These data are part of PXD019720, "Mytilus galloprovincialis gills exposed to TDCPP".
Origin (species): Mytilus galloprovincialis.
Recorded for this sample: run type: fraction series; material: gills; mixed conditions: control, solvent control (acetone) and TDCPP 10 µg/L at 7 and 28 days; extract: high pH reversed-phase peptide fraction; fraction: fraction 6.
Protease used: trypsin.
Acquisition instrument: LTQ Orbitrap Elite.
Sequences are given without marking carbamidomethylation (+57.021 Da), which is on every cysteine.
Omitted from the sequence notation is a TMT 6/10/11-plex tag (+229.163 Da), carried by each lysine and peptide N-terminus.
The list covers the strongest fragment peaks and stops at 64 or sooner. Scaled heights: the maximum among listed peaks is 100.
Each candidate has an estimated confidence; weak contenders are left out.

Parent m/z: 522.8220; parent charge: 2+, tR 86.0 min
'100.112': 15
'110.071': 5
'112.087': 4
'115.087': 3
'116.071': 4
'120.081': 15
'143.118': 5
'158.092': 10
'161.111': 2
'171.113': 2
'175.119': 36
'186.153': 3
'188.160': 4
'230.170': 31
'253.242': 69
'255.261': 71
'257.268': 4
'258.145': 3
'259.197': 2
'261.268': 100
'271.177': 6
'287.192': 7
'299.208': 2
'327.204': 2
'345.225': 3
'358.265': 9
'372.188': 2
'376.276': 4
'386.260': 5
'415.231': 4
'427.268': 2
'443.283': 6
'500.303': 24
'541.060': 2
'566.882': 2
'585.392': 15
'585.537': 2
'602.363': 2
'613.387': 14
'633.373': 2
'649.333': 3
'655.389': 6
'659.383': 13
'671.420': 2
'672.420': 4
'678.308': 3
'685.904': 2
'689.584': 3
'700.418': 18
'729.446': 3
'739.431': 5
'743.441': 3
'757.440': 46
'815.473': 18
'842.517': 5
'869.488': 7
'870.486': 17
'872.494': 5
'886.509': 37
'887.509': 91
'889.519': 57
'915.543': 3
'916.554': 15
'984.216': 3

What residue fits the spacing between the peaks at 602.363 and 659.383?
The spacing comes out at 57.020. That corresponds to glycine (G), residue mass 57.021.

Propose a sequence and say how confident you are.
- GVGGLSGLR (99%)

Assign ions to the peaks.
- imm R-17, 112.09
- y1-17, 158.09
- y1, 175.12
- cleaved tag, 230.17
- int(GLS), 258.15
- a1, 259.20
- y2-17, 271.18
- b1, 287.19
- int(VGGL), 327.20
- y3, 345.23
- a2, 358.27
- b2, 386.26
- y4-17, 415.23
- b3, 443.28
- b4, 500.30
- a5, 585.39
- y6, 602.36
- b5, 613.39
- y7, 659.38
- a6, 672.42
- b6, 700.42
- a7, 729.45
- b7-18, 739.43
- b7, 757.44

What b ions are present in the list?
b1, b2, b3, b4, b5, b6 and b7.